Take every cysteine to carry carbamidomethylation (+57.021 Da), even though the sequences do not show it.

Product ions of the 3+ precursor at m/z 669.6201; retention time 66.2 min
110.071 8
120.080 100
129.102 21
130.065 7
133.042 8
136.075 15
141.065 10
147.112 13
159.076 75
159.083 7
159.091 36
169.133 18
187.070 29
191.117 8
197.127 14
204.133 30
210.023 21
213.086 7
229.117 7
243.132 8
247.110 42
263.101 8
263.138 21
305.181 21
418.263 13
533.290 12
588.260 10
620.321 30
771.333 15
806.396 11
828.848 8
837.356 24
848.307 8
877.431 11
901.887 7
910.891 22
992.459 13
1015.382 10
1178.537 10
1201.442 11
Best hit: DAFDQDHWDAWSDLTGK, near certain
Modified residues: none
Chemical formula: C89H119N23O31
Theoretical neutral mass: 2005.8442 Da
Mass error: -2.9 ppm
Intensity explained: 73%
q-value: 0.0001
From protein: Enolase (LOC116297526, A0A6P8I1G4)
Observed mass: 2005.838 Da
Peptide ends: one end was not made by the enzyme
Fragment ions:
| m/z | ion |
|---|---|
| 110.071 | imm(H) |
| 120.080 | imm(F) |
| 129.102 | y1-H2O |
| 147.112 | y1 |
| 159.076 | a2 |
| 159.091 | imm(W) |
| 187.070 | b2 |
| 204.133 | y2 |
| 229.117 | internal-DL |
| 263.101 | internal-FD |
| 305.181 | y3 |
| 418.263 | y4 |
| 533.290 | y5 |
| 620.321 | y6 |
| 771.333 | y13-NH3^2 |
| 806.396 | y7 |
| 828.848 | y14-NH3^2 |
| 837.356 | y14^2 |
| 877.431 | y8 |
| 901.887 | y15-H2O^2 |
| 910.891 | y15^2 |
| 992.459 | y9 |
| 1015.382 | b8 |
| 1178.537 | y10 |
| 1201.442 | b10 |

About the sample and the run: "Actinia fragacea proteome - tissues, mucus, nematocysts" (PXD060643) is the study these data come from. Organism(s): Actinia fragacea. Experimental condition: extract: SDT buffer protein extract, trypsin digest. For digestion, trypsin was used. Instrument used: Q Exactive HF. Fragmentation used: HCD.